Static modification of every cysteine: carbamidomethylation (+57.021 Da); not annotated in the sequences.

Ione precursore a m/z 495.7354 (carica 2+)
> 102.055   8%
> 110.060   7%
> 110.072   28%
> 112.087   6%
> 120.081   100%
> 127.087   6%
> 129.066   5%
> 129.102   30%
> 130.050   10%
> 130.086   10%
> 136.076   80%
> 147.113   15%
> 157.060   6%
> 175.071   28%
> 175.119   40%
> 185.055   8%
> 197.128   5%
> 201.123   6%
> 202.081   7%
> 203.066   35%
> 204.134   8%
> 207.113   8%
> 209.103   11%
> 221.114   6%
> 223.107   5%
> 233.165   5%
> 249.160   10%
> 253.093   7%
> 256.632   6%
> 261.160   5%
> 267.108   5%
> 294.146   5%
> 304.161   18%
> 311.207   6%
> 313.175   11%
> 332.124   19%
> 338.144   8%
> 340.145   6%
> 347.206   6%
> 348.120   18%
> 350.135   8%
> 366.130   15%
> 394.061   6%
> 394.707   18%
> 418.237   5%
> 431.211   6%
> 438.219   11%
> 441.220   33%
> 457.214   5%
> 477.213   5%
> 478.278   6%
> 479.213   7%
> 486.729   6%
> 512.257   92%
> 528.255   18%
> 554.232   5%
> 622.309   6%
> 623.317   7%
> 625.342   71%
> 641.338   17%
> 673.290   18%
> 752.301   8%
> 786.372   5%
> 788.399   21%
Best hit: no peptide assigned

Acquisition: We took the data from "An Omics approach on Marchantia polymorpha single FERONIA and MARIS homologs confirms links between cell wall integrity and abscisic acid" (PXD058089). The analysed material came from Marchantia polymorpha. The protease here was trypsin. The instrument in this experiment was Q Exactive Plus; ions were fragmented by HCD.